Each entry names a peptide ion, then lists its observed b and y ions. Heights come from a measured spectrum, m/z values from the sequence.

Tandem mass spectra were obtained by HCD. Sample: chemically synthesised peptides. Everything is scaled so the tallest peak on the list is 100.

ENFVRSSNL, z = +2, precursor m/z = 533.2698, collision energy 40
132.102 34 y1
244.093 45 b2
246.145 8 y2
391.161 10 b3
576.310 65 y5
646.331 12 b5
675.378 84 y6
733.363 5 b6
820.395 11 b7
822.447 100 y7
934.438 18 b8

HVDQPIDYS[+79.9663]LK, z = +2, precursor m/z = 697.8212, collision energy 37
147.113 35 y1
237.135 100 b2
260.197 19 y2
289.140 4 b5^2+
352.162 30 b3
480.220 56 b4
577.273 3 b5
590.259 4 y4
690.357 16 b6
805.384 28 b7

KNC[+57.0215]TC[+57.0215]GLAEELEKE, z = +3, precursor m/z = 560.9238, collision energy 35
148.060 68 y1
259.645 3 y4^2+
276.155 88 y2
361.141 9 b6^2+
403.176 4 b3
405.198 38 y3
504.223 10 b4
518.282 32 y4
647.325 37 y5
664.254 4 b5
721.276 100 b6
776.367 41 y6
834.360 44 b7
847.404 50 y7
905.397 13 b8
1017.510 7 y9

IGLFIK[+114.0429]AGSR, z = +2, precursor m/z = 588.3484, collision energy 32
171.113 22 b2
175.119 18 y1
284.197 33 b3
319.172 18 y3
373.219 11 y6^2+
390.210 49 y4
431.265 20 b4
446.754 33 y7^2+
503.296 16 y8^2+
531.806 13 y9^2+
632.347 100 y5
745.432 85 y6
892.500 91 y7
1005.584 14 y8
1062.605 52 y9

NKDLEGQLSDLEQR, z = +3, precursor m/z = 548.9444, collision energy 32
175.119 8 y1
243.145 6 b2
273.156 2 y4^2+
300.653 2 b5^2+
303.178 24 y2
329.164 4 b6^2+
358.172 8 b3
374.185 2 y6^2+
393.193 7 b7^2+
430.727 2 y7^2+
432.220 27 y3
449.735 3 b8^2+
471.256 9 b4
493.251 2 b9^2+
545.304 41 y4
600.299 17 b5
657.320 8 b6
660.331 47 y5
747.363 100 y6
785.379 37 b7
860.447 29 y7
898.463 4 b8
1100.522 3 b10

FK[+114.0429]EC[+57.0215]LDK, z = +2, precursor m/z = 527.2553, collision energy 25
147.113 21 y1
262.140 25 y2
375.224 8 y3
390.214 30 b2
453.721 25 y6^2+
519.256 14 b3
535.254 23 y4
664.297 100 y5
679.287 4 b4
792.371 17 b5
906.435 22 y6
907.398 36 b6

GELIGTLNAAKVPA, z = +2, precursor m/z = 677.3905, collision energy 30
187.071 12 b2
187.108 100 y2
286.176 6 y3
300.155 36 b3
413.239 4 b4
414.271 3 y4
470.261 1 b5
485.308 3 y5
527.816 1 y11^2+
556.345 1 y6
571.309 2 b6
670.388 3 y7
684.393 2 b7
783.472 2 y8
869.473 3 b9
884.520 1 y9
940.510 3 b10
941.541 9 y10
1054.625 2 y11
1068.605 4 b11
1167.673 27 b12

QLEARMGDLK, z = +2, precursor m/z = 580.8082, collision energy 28
147.113 30 y1
242.150 5 b2
260.197 100 y2
395.716 4 y7^2+
432.245 2 y4
451.213 1 b8^2+
507.755 7 b9^2+
563.286 13 y5
719.387 1 y6
790.424 8 y7
901.420 77 b8
919.467 26 y8
1014.504 13 b9
1032.551 6 y9

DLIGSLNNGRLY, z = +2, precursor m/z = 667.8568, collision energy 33
182.081 38 y1
229.118 100 b2
295.165 7 y2
342.202 14 b3
399.224 11 b4
508.288 48 y4
577.320 5 b11^2+
622.331 7 y5
736.374 27 y6
849.458 21 y7
936.490 20 y8
993.511 93 y9
1040.548 12 b10
1106.595 12 y10

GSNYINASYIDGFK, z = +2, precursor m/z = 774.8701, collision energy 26
145.061 3 b2
147.113 9 y1
259.104 29 b3
294.181 2 y2
351.203 16 y3
422.167 47 b4
466.230 16 y4
535.251 15 b5
564.290 2 y10^2+
579.314 10 y5
645.822 1 y11^2+
649.294 3 b6
702.843 2 y12^2+
720.331 4 b7
742.377 14 y6
829.409 37 y7
900.446 30 y8
1014.489 100 y9
1127.573 52 y10
1290.636 13 y11

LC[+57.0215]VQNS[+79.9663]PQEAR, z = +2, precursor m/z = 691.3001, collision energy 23
175.119 21 y1
246.156 46 y2
274.122 95 b2
373.190 52 b3
375.199 12 y3
501.249 24 b4
505.209 8 y8^2+
554.743 30 y9^2+
600.310 54 y5
615.292 17 b5
634.758 41 y10^2+
767.308 33 y6
881.351 67 y7
1007.402 9 b8
1009.410 28 y8
1108.478 100 y9
1136.444 16 b9
1207.481 14 b10

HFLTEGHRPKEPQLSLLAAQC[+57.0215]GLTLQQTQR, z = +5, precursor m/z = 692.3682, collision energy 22
175.119 13 y1
285.135 4 b2
303.178 13 y2
330.675 9 y5^2+
387.217 9 y6^2+
404.225 26 y3
437.741 17 y7^2+
532.284 48 y4
557.630 4 b14^3+
602.809 13 y10^2+
624.336 17 b16^3+
628.309 9 b5
660.342 100 y5
662.030 30 b17^3+
685.709 91 b18^3+
709.388 61 b19^3+
752.075 70 b20^3+
773.426 57 y6
794.417 26 y14^2+
795.097 9 y21^3+
805.418 30 b21^3+
824.425 83 b22^3+
862.120 26 b23^3+
874.474 87 y7
895.802 17 b24^3+
987.558 4 y8
1044.580 17 y9
1063.579 9 b19^2+
1204.610 9 y10

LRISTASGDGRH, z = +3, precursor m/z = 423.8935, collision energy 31
156.077 100 y1
185.103 21 y3^2+
242.617 10 y4^2+
270.192 10 b2
271.128 32 y5^2+
314.644 58 y6^2+
350.162 3 y7^2+
369.199 57 y3
383.277 9 b3
451.241 4 b9^2+
470.309 21 b4
484.226 35 y4
541.248 81 y5
557.802 14 b11^2+
571.356 67 b5
628.280 92 y6
642.393 65 b6
699.317 12 y7
729.425 5 b7